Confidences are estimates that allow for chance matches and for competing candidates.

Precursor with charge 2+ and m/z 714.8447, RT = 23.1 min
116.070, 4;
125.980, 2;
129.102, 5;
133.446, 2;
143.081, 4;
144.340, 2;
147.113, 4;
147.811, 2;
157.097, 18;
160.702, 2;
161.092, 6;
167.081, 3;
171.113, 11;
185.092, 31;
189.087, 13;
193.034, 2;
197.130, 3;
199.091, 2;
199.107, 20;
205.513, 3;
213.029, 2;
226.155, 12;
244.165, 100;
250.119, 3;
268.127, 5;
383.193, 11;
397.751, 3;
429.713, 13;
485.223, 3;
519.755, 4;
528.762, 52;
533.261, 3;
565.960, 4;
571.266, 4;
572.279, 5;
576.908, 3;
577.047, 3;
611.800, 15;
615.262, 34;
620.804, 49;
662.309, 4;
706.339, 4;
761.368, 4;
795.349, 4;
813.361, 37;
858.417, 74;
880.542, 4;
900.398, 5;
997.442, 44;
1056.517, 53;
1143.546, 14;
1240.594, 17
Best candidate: STPSPTPVESSDPK
Confidence in the match: near certain, 99%
Monoisotopic mass: 1427.6780 Da
Precursor mass error: -2.2 ppm
Intensity explained: 80%
Cleavages seen: 8 of 13
From protein: Zinc finger protein 358 (ZNF358, Q9NW07)
Protein positions: 484-497
Species: Homo sapiens
Observed mass: 1427.675 Da
Stretches of unproven order: S1-T2, P5-T6, V8-E9, S10-D12
Peak labels:
147.113,y1
244.165,y2
533.261,y5
761.368,y7
858.417,y8
429.713,y8^2
1056.517,y10
528.762,y10^2
1143.546,y11
572.279,y11^2
1240.594,y12
620.804,y12^2
189.087,b2
571.266,b6
129.102,y1-H2O
226.155,y2-H2O
519.755,y10-H2O^2
611.800,y12-H2O^2
268.127,b3-H2O
161.092,a2
706.339,precursor-NH3^2
157.097,int. PS-CO
167.081,int. PS-H2O
171.113,int. TP-CO
185.092,int. PS
197.130,int. PV
199.107,int. TP
383.193,int. TPSP
615.262,int. PVESSD

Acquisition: The analysed material came from Homo sapiens. The protein sample was treated with trypsin for digestion. Note that fragmentation was by HCD.